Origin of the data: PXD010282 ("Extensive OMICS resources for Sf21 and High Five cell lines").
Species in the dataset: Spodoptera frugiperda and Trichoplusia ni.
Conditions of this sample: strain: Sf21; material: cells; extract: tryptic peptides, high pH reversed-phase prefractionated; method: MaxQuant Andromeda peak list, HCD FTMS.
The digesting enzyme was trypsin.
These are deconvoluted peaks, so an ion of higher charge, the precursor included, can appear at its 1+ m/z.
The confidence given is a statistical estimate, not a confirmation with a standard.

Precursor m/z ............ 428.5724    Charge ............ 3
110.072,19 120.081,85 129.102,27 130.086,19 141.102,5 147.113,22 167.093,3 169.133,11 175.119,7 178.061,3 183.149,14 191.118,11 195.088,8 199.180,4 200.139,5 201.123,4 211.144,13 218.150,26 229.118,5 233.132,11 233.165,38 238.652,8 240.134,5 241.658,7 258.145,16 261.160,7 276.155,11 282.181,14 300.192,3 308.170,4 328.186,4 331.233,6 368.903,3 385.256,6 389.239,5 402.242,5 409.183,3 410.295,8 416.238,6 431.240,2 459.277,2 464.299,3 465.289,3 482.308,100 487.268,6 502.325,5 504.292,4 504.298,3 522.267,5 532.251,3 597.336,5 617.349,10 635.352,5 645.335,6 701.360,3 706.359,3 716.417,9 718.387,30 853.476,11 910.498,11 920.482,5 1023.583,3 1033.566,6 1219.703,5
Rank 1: M[Oxidation]LLGHVDLIEK [0.99]
Formula: C57H98N14O17S; Mass error: -0.1 ppm; Explained intensity: 32%; Bond coverage: 9 of 10; Observed mass: 1282.695 Da
Fragment annotation: 110.072 [imm. H] | 129.102 [y1-H2O] | 130.086 [y1-NH3] | 147.113 [y1] | 233.132 [a2] | 258.145 [y2-H2O] | 276.155 [y2] | 308.170 [internal-LGH] | 328.186 [internal-VDL] | 389.239 [y3] | 409.183 [internal-GHVD] | 502.325 [y4] | 504.292 [b5-CH4SO] | 617.349 [y5] | 716.417 [y6] | 718.387 [b7-CH4SO] | 853.476 [y7] | 910.498 [y8] | 1023.583 [y9]